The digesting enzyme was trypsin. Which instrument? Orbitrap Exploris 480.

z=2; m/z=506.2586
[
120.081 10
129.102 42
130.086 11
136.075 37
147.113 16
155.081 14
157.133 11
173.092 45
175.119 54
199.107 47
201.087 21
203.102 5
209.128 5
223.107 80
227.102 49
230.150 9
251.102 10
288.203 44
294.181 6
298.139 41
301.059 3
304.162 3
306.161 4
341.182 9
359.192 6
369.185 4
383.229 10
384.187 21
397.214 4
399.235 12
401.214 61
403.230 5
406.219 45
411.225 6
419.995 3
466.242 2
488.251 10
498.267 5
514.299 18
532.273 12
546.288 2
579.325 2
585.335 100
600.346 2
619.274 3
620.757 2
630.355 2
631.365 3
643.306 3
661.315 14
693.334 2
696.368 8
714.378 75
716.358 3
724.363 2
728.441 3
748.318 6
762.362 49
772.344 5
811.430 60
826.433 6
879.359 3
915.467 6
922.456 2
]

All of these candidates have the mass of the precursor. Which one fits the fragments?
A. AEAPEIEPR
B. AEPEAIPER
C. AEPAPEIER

Choice B, AEPEAIPER. Tally of matched b and y ions: 6 for A, 10 for B and 8 for C.

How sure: near certain
Fragment assignments: a2+ = 173.092, y1+ = 175.119, int(EP-CO) = 199.107, b2+ = 201.087, int(EP) = 227.102, b3+ = 298.139, y2+ = 304.162, y3-NH3+ = 384.187, y7-H2O++ = 397.214, y3+ = 401.214, y7++ = 406.219, int(PEAI) = 411.225, y4+ = 514.299, y5+ = 585.335, y6-H2O+ = 696.368, y6+ = 714.378, y7+ = 811.430, y8-H2O+ = 922.456